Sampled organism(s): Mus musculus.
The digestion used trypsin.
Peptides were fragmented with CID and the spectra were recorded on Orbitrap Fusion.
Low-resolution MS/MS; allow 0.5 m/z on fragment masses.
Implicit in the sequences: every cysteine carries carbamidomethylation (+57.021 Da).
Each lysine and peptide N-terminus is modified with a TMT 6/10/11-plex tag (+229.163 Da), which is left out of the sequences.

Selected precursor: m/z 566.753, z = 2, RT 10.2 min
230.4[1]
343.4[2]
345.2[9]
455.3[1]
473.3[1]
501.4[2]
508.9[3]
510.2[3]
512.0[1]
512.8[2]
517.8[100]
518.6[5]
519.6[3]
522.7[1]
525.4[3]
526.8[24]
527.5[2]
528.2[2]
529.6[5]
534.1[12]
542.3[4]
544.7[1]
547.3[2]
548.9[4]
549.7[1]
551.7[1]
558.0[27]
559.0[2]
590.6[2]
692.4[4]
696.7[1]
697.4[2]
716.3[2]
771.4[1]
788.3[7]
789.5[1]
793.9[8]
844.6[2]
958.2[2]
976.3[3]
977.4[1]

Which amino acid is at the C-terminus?
Residue: arginine (R).

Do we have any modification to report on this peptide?
Yes. Modification entry: phosphorylation on Y4.

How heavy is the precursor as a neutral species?
It is 1131.491 Da, since (m/z − 1.00728) × 2 gives that value.

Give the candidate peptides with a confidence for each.
DGAY[+79.9663]QNR (highly likely)

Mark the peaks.
b1 (345.2) | parent-H2O 2+ (558.0) | y6 (788.3)

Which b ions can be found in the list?
b1.